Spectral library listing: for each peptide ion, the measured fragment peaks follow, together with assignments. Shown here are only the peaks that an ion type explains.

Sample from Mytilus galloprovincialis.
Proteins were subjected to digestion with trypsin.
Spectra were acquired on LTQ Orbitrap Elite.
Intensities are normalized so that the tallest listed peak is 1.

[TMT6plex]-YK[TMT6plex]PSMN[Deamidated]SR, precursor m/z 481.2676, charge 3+
[
112.087 0.03 (imm(R-NH3))
136.076 0.03 (imm(Y))
158.092 0.10 (y(1)-NH3)
175.119 0.20 (y(1))
230.171 0.54 (whole tag)
244.141 0.03 (y(2)-H2O)
245.125 0.09 (y(2)-NH3)
262.151 1.00 (y(2))
359.168 0.02 (y(3)-H2O)
360.151 0.04 (y(3)-NH3)
365.239 0.10 (a(1))
377.178 0.08 (y(3))
393.234 0.10 (b(1))
431.159 0.02 (int PSMN[Deamidated])
675.277 0.02 (y(6)-NH3)
692.304 0.08 (y(6))
722.497 0.09 (a(2))
750.493 0.12 (b(2))
906.582 0.06 (a(4))
934.575 0.09 (b(4))
1037.620 0.05 (a(5))
1065.618 0.02 (b(5))
1180.645 0.13 (b(6))
1441.789 0.05 (prec)
]
P(correct): 99%

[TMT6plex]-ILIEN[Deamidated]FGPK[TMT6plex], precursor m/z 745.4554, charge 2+
[
120.080 0.03 (imm(F))
230.170 1.00 (whole tag)
315.259 0.35 (a(1))
343.254 0.39 (b(1))
376.276 0.09 (y(1))
428.342 0.03 (a(2))
456.338 0.33 (b(2))
473.329 0.14 (y(2))
530.349 0.29 (y(3))
541.426 0.04 (a(3))
569.422 0.11 (b(3))
677.419 0.46 (y(4))
698.464 0.12 (b(4))
792.446 0.09 (y(5))
813.492 0.14 (b(5))
921.484 0.05 (y(6))
]
P(correct): 99%

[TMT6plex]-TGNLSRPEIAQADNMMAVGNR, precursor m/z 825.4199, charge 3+
[
104.053 0.17 (imm(M))
112.087 0.14 (imm(R-NH3))
158.093 0.16 (y(1)-NH3)
172.072 0.10 (int GN)
175.119 0.54 (y(1))
200.103 0.12 (int AQ)
227.103 0.28 (int PE)
230.170 0.44 (whole tag)
303.223 0.13 (a(1))
329.157 0.12 (y(3)-NH3)
346.183 0.21 (y(3))
474.286 0.08 (a(3))
502.282 0.44 (b(3))
516.288 0.18 (y(5))
587.372 0.17 (a(4))
615.365 0.28 (b(4))
647.328 0.20 (y(6))
702.398 0.17 (b(5))
778.370 0.11 (y(7))
841.474 0.42 (b(6)-NH3)
875.389 0.16 (y(8)-NH3)
892.411 0.70 (y(8))
1007.438 0.16 (y(9))
1067.568 0.22 (b(8)-NH3)
1078.472 0.29 (y(10))
1084.592 0.21 (b(8))
1180.651 0.10 (b(9)-NH3)
1206.535 0.12 (y(11))
1268.711 0.13 (b(10))
1277.571 0.36 (y(12))
1390.644 0.14 (y(13))
1396.768 0.24 (b(11))
1582.836 0.87 (b(13))
1616.752 0.70 (y(15))
1668.879 0.13 (a(14))
1679.865 0.09 (b(14)-NH3)
1696.879 1.00 (b(14))
1827.917 0.23 (b(15))
2144.023 0.11 (y(20))
]
P(correct): 99%

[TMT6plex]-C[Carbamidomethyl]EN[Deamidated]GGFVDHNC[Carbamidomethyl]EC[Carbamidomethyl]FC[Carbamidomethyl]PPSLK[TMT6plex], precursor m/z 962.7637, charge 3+
[
110.071 0.72 (imm(H))
120.081 0.17 (imm(F))
133.043 0.07 (imm(C(cam)))
195.112 0.04 (int PP)
225.098 0.08 (int DH-CO)
230.170 0.50 (whole tag)
252.109 0.11 (int HN)
253.093 0.14 (int DH)
275.080 0.10 (int NC[Carbamidomethyl])
282.144 0.06 (int PPS)
308.105 0.05 (int C[Carbamidomethyl]F)
362.206 0.08 (a(1))
367.136 0.04 (int DHN)
376.276 0.30 (y(1))
385.753 0.05 (y(5)++)
390.200 0.12 (b(1))
404.124 0.05 (int NC[Carbamidomethyl]E)
450.111 0.05 (int C[Carbamidomethyl]EC[Carbamidomethyl])
489.360 0.19 (y(2))
491.249 0.10 (a(2))
519.244 0.17 (b(2))
576.392 0.31 (y(3))
634.270 0.70 (b(3))
673.445 0.75 (y(4))
691.288 0.09 (b(4))
748.312 0.37 (b(5))
770.497 1.00 (y(5))
867.384 0.21 (a(6))
895.380 0.43 (b(6))
930.521 0.14 (y(6))
966.451 0.09 (a(7))
994.448 0.22 (b(7))
1109.477 1.00 (b(8))
1246.530 0.06 (b(9))
]
P(correct): 99%